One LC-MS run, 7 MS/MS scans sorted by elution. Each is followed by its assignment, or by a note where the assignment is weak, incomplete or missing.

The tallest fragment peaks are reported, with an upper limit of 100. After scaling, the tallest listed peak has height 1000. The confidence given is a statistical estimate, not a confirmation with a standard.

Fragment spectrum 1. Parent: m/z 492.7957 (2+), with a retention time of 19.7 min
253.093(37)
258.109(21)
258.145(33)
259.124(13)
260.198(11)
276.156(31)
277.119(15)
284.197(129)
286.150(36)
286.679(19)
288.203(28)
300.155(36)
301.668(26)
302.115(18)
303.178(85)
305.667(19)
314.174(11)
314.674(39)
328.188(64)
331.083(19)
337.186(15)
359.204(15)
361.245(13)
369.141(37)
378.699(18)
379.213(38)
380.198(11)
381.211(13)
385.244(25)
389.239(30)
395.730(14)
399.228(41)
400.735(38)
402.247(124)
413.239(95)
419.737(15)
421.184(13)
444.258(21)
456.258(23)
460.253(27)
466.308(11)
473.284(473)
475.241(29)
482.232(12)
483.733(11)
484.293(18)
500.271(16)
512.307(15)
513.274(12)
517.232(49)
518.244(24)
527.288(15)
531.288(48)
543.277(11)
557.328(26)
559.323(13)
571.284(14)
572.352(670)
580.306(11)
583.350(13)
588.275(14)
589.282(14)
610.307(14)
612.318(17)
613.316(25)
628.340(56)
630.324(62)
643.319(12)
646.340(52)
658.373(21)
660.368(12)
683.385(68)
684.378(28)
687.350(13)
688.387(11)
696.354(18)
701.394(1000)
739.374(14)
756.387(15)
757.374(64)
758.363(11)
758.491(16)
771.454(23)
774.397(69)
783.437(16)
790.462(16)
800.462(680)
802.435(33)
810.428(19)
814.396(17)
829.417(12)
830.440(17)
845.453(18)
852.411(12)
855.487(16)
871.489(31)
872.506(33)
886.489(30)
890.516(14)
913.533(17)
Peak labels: 303.178 y2 +QR; 402.247 y3 +V; 473.284 y4 +A; 572.352 y5 +V; 286.679 y5^2+; 701.394 y6 +E; 800.462 y7 +V; 400.735 y7^2+; 284.197 b3 +ALV; 413.239 b4 +E; 512.307 b5 +V; 583.350 b6 +A; 286.150 y2-17; 456.258 y4-17; 683.385 y6-18; 783.437 y7-17; 385.244 a4; 300.155 internal EVA; 328.188 internal VEV
Sequences that fit:
* ALVEVAVQR - 99%
Mods: none | Precursor error: +0.5 ppm | Intensity explained: 66% | Cleavages seen: 6 of 8 | Observed mass: 983.577 Da | Termini: one end was not made by the enzyme | Residues the ladder does not order: A1-L2, Q8-R9

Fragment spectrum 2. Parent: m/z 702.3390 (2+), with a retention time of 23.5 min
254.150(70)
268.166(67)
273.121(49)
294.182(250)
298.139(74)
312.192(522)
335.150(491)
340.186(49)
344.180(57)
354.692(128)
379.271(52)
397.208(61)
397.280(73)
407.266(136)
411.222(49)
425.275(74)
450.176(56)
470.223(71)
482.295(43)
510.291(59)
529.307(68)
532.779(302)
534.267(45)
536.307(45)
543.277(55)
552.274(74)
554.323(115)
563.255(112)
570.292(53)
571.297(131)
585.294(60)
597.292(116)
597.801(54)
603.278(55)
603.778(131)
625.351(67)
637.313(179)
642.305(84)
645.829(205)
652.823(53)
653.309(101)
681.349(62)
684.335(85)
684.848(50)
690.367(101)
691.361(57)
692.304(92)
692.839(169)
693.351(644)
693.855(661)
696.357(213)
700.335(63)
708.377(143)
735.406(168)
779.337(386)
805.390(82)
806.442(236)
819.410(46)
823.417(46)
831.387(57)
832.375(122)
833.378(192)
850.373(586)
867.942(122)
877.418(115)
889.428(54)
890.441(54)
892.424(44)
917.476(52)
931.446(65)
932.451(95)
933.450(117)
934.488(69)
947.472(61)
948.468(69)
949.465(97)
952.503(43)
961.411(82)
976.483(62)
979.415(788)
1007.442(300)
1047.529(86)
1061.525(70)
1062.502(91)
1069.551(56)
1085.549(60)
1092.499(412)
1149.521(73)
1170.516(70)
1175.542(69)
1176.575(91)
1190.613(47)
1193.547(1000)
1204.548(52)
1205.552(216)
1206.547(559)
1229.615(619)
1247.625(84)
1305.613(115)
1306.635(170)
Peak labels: 335.150 y2 +C[Carbamidomethyl]R; 450.176 y3 +D; 563.255 y4 +L; 692.304 y5 +E; 779.337 y6 +S; 850.373 y7 +A; 979.415 y8 +E; 1092.499 y9 +I; 1193.547 y10 +T; 1306.635 y11 +L; 312.192 b3 +PLT; 425.275 b4 +I; 554.323 b5 +E; 625.351 b6 +A; 1069.551 b10; 961.411 y8-18; 1175.542 y10-18; 294.182 b3-18; 407.266 b4-18; 536.307 b5-18; 823.417 b8-18; 397.280 a4; 344.180 internal TIE
Sequences that fit:
* PLTIEASELDC[Carbamidomethyl]R - 90%
Mods: carbamidomethylation on C11 | Precursor error: -9.1 ppm | Intensity explained: 38% | Cleavages seen: 10 of 11 | Observed mass: 1402.663 Da | Residues the ladder does not order: C11-R12

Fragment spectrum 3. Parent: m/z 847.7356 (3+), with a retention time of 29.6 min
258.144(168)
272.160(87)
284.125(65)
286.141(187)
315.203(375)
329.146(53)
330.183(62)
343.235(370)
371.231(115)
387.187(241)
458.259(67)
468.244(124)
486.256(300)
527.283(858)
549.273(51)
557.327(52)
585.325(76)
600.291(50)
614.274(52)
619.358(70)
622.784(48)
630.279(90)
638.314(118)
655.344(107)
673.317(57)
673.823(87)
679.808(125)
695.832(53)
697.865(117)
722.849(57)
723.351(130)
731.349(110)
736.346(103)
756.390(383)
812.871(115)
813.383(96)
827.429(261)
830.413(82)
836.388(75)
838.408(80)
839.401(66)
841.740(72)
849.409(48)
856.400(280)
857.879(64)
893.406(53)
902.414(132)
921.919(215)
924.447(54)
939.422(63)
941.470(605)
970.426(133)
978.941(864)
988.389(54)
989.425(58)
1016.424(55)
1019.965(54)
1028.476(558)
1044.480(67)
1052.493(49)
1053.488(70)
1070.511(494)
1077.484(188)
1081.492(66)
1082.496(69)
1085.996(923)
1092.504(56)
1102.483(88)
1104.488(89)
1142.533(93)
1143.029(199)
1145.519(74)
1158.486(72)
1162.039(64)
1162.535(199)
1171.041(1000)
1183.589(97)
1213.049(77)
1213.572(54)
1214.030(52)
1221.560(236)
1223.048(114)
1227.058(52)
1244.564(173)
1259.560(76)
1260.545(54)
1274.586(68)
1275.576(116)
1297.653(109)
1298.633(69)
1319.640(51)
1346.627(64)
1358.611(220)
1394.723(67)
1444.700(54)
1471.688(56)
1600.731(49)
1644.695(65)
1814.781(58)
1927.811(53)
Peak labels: no ion series assigned
Sequences that fit: none found
Observed mass: 2540.185 Da

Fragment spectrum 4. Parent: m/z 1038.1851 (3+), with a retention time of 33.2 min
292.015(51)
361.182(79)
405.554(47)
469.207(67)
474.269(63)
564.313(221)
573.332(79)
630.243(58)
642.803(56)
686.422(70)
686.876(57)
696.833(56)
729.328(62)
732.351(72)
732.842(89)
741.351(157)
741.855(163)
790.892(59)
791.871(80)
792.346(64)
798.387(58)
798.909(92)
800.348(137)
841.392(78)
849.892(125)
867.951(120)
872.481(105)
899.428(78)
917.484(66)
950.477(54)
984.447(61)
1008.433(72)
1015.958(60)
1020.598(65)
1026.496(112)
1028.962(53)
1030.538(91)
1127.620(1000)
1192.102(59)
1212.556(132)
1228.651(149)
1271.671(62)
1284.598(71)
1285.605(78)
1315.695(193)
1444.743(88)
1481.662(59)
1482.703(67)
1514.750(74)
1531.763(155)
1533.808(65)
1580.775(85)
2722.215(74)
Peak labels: 361.182 y3 +ADR; 474.269 y4 +L; 573.332 y5 +V; 686.422 y6 +L; 1127.620 y10; 564.313 y10^2+; 1228.651 y11 +T; 1315.695 y12 +S; 1444.743 y13 +E; 1531.763 y14 +S; 950.477 y18^2+; 1192.102 y22^2+; 729.328 b6; 1212.556 b10; 741.351 b13^2+ +PTA; 1580.775 b14 +V; 790.892 b14^2+; 1514.750 y14-17; 696.833 b12-18^2+; 732.351 b13-18^2+; 732.842 b13-17^2+; 984.447 b18-17^2+; 741.855 b13^2+ 13C
Sequences that fit:
* VDWQEAPRETPTAVSESTPGTWLVLADR at M+1 - 90%
Mods: none | Intensity explained: 59% | Cleavages seen: 12 of 27 | Observed mass: 3111.533 Da (M+1 peak) | Residues the ladder does not order: V1-A6, P7-T10, P11-A13, P19-W22, A26-R28

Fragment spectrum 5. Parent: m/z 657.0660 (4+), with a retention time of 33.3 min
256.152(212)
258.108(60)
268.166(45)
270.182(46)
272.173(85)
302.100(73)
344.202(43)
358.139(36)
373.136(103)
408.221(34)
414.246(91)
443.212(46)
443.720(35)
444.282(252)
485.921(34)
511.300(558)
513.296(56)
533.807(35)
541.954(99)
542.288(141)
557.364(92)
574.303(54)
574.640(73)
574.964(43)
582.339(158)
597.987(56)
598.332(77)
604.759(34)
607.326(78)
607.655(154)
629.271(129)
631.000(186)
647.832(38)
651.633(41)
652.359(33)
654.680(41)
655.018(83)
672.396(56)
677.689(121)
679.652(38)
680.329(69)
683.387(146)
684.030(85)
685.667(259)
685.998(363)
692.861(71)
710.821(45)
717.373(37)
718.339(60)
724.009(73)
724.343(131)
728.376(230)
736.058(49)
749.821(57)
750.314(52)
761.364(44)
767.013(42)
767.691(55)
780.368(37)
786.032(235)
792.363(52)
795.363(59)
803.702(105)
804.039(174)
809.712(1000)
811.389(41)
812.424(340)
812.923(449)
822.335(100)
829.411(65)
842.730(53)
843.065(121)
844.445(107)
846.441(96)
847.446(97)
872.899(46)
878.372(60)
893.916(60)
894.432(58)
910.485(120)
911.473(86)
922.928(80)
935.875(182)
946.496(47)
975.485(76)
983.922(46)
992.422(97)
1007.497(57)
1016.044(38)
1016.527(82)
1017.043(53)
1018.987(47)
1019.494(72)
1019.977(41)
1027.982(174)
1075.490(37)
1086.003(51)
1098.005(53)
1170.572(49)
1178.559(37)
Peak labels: 444.282 y4; 557.364 y5 +L; 672.396 y6 +D; 844.445 y8 +GD; 1007.497 y9 +Y; 1170.572 y10 +Y; 922.928 y16^2+; 1027.982 y18^2+ +PI; 685.667 y18^3+; 724.009 y19^3+ +D; 767.013 y20^3+ +E; 1178.559 y21^2+ +G; 786.032 y21^3+; 809.712 y22^3+ +A; 842.730 y23^3+ +V; 270.182 b3 +VVA; 795.363 y14-17^2+; 1018.987 y18-18^2+; 1019.494 y18-17^2+; 258.108 internal AGE; 302.100 internal GED; 373.136 internal AGED; 685.998 y18^3+ 13C; 724.343 y19^3+ 13C; 843.065 y23^3+ 13C
Sequences that fit:
* VVAGEDPITHLGLDYYGDDLPLSK, carrying a calcium ion in place of two protons (+37.947 Da) at an undetermined site - 90%
Observed mass: 2624.235 Da

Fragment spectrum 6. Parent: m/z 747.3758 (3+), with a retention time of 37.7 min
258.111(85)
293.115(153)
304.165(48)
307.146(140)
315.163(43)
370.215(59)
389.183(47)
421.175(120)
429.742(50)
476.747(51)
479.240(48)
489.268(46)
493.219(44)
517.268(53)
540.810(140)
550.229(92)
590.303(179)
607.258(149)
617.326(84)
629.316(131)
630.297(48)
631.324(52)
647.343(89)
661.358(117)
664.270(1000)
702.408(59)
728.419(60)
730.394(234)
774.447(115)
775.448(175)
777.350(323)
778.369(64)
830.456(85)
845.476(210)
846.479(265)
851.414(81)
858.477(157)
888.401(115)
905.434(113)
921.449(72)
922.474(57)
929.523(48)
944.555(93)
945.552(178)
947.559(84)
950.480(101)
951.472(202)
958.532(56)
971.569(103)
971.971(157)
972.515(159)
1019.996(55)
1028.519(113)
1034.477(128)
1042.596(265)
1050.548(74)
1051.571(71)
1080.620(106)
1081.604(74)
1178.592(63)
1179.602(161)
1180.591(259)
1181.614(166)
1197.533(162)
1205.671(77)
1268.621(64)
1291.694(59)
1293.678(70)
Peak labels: 307.146 y2 +C[Carbamidomethyl]K; 550.229 y5 +GGE; 607.258 y6 +G; 664.270 y7 +G; 777.350 y8 +L; 389.183 y8^2+; 1034.477 y10 +EQ; 1197.533 y11 +Y; 489.268 b4; 617.326 b5 +Q; 858.477 b7 +LQ; 971.569 b8 +L; 1042.596 b9 +A; 1205.671 b10 +Y; 888.401 y9-17; 421.175 internal YEQ
Sequences that fit:
* VLFEQLQLAYEQLGGGGEC[Carbamidomethyl]K at M+1 - 99%
Mods: carbamidomethylation on C19 | Intensity explained: 36% | Cleavages seen: 11 of 19 | Observed mass: 2239.106 Da (M+1 peak) | Residues the ladder does not order: V1-E4, L6-Q7, E11-Q12, G16-E18, C19-K20

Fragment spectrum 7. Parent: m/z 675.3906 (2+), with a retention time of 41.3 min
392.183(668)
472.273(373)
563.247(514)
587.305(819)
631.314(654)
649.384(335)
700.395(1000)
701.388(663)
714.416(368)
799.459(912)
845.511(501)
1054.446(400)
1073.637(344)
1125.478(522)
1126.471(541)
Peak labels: 649.384 y5; 845.511 y7 +PV; 1073.637 y9 +DL; 392.183 b3 +YID; 701.388 b6 +LPV; 714.416 internal PVKLEF
Sequences that fit:
* YIDLPVKLEFL - 80%
Observed mass: 1348.767 Da

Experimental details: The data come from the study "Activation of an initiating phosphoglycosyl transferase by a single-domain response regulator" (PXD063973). In terms of species, the sample is from Myxococcus xanthus DK 1622. Sample conditions: strain: DK1622 background; material: cells. Proteolytic enzyme: trypsin. Mass spectrometer: Orbitrap Exploris 480. Fragmentation method: HCD.